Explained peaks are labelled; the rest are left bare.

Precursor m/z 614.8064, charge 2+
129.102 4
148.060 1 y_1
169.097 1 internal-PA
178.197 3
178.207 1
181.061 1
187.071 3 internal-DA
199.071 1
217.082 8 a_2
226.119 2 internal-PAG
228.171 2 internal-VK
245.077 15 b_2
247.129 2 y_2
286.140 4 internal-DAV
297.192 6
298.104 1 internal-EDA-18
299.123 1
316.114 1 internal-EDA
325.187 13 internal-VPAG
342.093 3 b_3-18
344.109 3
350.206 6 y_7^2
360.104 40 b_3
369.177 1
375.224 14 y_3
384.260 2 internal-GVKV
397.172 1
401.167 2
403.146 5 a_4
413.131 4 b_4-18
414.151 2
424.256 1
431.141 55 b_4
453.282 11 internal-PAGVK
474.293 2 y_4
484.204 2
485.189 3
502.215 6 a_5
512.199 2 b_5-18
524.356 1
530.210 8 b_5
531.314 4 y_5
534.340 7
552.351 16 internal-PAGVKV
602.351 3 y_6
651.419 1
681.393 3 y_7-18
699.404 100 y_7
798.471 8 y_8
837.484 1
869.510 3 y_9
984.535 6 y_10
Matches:
1. DEDAVPAGVKVE	99%
Modifications: none | Chemical formula: C52H85N13O21 | Calculated monoisotopic mass: 1227.5983 Da | Cleavages seen: 10 of 11 | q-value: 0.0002

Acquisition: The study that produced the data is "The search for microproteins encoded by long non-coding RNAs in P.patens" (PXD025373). Species: Physcomitrium patens. Sample preparation did not include digestion with a protease. MS/MS on Q Exactive HF, fragmentation by HCD.